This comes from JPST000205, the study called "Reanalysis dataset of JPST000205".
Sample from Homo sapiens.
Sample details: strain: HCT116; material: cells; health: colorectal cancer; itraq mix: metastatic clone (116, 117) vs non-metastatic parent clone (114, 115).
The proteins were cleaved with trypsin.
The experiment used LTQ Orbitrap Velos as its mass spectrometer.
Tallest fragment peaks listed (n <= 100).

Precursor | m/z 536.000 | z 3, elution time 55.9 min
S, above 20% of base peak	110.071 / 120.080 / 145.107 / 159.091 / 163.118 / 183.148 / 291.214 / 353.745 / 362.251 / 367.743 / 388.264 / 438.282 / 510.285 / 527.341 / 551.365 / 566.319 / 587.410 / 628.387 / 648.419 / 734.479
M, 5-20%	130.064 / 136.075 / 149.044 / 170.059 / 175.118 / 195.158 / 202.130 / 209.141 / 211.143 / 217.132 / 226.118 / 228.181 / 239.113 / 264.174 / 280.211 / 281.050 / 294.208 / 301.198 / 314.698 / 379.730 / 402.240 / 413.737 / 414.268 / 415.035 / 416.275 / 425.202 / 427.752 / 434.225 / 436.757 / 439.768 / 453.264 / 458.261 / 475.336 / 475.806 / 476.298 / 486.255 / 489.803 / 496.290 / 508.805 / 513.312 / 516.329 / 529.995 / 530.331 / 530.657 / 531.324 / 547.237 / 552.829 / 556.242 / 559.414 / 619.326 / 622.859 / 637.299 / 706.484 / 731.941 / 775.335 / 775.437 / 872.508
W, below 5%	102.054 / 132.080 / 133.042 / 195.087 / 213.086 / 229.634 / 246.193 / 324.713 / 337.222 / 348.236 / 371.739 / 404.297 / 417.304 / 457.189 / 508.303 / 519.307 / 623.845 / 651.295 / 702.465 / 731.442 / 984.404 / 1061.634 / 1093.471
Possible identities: {"(itraq4)-K(itraq4)GLFPFTHVK(itraq4)": "very strong"}
Mods: an iTRAQ 4-plex tag on the N-terminus, an iTRAQ 4-plex tag on K1 and an iTRAQ 4-plex tag on K10; Calculated monoisotopic mass: 1604.9768 Da; Share of listed intensity explained: 32%; Cleavages seen: 6 of 9; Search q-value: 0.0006; From protein: Crk-like protein (CRKL, P46109); Taxon: Homo sapiens; Neutral mass: 1604.978 Da; Residues whose order the peaks leave open: G2-L3, P5-F6, H8-V9
Peak identities: imm(H) (110.071), y1 (291.214), b4 2+ (367.743), b4 (734.479), imm(F) (120.080), y3 (527.341), y4 (628.387), b3 (587.410), a4 (706.484), y3 2+ (264.174), a3 (559.414), y6 2+ (436.757), b3 2+ (294.208), b7-H2O 2+ (531.324), b6 2+ (489.803), y6 (872.508), prec-H2O 3+ 13C (530.331), prec-H2O 3+ (529.995), y6-H2O 2+ (427.752), y4 2+ (314.698), b1 (417.304), b7-H2O (1061.634)